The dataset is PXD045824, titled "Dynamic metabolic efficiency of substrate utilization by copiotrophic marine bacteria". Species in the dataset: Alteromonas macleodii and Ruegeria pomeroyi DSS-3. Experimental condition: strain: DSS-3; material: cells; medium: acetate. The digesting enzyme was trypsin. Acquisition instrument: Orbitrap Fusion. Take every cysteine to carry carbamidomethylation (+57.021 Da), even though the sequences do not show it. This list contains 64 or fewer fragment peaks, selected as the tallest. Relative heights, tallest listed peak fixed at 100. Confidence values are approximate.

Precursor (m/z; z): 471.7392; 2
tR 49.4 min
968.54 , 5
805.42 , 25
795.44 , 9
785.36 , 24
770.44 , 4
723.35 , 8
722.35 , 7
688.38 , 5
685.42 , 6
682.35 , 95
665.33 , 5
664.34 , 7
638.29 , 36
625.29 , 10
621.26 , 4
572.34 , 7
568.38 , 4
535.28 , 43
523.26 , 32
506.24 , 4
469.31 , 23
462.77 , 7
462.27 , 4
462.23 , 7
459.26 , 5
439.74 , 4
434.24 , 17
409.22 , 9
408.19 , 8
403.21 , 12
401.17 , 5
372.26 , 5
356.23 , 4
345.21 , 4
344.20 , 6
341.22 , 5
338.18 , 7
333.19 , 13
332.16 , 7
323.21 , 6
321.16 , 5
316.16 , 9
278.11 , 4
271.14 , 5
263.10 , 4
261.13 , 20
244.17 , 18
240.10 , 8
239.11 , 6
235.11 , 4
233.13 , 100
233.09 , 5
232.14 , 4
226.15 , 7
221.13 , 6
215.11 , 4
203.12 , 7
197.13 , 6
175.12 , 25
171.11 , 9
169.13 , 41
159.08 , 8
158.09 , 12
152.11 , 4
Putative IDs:
* M[+15.9949]IFTTTGR: 99%
Formula: C40H67N11O13S
Monoisotopic mass: 941.4641 Da
Error: -0.2 ppm
Explained intensity: 47%
Bonds covered: 7 of 7
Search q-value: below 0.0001
Protein: Cysteine synthase B (cysK, Q5LR83)
Neutral mass: 941.464 Da
Residues whose order the peaks leave open: none
Explained peaks: 233.13 = a2+; 682.35 = y6+; 535.28 = y5+; 175.12 = y1+; 261.13 = b2+; 434.24 = y4+; 333.19 = y3+; 158.09 = y1-NH3+; 316.16 = y3-NH3+; 795.44 = y7+; 408.19 = b3+; 664.34 = y6-H2O+; 344.20 = b3-CH4SO+; 197.13 = b2-CH4SO+; 665.33 = y6-NH3+; 439.74 = p-CH4SO++; 215.11 = y2-NH3+; 232.14 = y2+
Further peaks fit a co-eluting peptide: GTFDNAYR [z=2] - 159.08 = b2+; 338.18 = y2+; 409.22 = y3+; 523.26 = y4+; 638.29 = y5+; 785.36 = y6+